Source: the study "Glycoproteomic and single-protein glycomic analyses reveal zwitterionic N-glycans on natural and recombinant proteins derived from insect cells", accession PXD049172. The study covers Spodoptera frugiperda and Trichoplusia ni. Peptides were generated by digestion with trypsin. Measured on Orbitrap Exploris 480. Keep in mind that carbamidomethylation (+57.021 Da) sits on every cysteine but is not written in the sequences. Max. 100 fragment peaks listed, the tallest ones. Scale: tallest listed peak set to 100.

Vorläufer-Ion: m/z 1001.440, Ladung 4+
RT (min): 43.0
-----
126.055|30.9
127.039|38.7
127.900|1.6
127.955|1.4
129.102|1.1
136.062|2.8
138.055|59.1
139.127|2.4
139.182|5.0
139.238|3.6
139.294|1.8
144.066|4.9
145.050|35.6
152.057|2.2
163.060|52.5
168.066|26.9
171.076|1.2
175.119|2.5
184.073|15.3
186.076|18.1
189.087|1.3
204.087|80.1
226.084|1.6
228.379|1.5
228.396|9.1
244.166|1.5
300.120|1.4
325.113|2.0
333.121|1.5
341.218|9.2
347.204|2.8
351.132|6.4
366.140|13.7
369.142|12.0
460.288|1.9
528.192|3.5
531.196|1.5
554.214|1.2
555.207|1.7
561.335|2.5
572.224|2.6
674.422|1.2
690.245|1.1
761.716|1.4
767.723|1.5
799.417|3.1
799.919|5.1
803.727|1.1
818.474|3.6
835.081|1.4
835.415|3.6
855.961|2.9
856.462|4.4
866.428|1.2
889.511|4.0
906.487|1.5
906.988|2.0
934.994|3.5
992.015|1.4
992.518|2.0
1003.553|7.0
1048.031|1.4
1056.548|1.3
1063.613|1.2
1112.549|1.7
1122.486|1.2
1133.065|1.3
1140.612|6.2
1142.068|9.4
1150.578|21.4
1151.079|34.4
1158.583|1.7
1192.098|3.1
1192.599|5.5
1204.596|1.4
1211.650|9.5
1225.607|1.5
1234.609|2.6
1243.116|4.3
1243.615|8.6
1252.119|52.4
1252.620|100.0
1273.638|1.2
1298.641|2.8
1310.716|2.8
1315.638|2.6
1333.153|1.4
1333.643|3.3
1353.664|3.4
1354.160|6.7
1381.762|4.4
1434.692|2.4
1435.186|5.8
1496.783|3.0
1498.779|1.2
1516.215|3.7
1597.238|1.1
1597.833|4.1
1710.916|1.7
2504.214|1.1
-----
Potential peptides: {"STEN[Glycan:HexNAc2Hex8]GTLTDAVAHNAGSLTITAR": 0.90}
Calculated monoisotopic mass: 4001.7218 Da
Cleavages seen: 19 of 22
Order taken from the database: S1-T2, G16-S17, T21-A22
What each peak is: 138.055 HexNAc fragment, 144.066 HexNAc fragment, 168.066 HexNAc-2H2O, 171.076 b2-H2O, 175.119 y1, 186.076 HexNAc-H2O, 189.087 b2, 204.087 HexNAc, 300.120 b3-H2O, 347.204 y3, 366.140 HexHexNAc, 460.288 y4, 528.192 Hex2HexNAc, 561.335 y5, 674.422 y6, 799.417 y16++, 799.919 y16++ M+1, 818.474 y8, 835.081 Y1+++, 835.415 Y1+++ M+1, 855.961 y17++, 856.462 y17++ M+1, 889.511 y9, 906.487 y18++, 906.988 y18++ M+1, 934.994 y19++, 992.015 y20++, 992.518 y20++ M+1, 1003.553 y10, 1048.031 y21-NH3++, 1056.548 y21++, 1140.612 y11, 1150.578 Y0++, 1151.079 Y0++ M+1, 1211.650 y12, 1252.119 Y1++, 1252.620 Y1++ M+1, 1310.716 y13, 1353.664 Y2++, 1354.160 Y2++ M+1, 1381.762 y14, 1434.692 Y3++, 1435.186 Y3++ M+1, 1496.783 y15, 1597.833 y16, 1710.916 y17